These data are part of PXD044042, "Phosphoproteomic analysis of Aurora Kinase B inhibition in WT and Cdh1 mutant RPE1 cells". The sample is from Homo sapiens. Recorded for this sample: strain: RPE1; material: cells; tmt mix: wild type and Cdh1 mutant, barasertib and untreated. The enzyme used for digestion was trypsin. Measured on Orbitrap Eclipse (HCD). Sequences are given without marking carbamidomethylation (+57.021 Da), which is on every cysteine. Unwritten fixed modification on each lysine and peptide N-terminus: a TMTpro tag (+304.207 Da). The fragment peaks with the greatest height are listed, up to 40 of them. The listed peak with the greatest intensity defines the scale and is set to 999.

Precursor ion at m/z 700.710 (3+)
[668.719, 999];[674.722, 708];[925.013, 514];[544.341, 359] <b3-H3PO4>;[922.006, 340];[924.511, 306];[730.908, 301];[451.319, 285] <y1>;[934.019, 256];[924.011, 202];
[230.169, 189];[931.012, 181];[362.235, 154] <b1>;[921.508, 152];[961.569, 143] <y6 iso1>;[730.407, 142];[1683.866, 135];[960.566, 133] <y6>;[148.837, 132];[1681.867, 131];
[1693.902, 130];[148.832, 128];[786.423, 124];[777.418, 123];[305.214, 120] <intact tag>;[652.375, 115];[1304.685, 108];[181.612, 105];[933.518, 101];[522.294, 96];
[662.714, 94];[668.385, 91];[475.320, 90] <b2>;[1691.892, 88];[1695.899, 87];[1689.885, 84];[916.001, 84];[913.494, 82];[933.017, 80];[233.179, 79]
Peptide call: GIS(ph)PMNRPPLSDK (fairly high)
Molecular formula: C76[13C]14H153N20[15N]4O28PS | Backbone bonds with an ion: 4 of 12 | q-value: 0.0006 | Observed mass: 2099.108 Da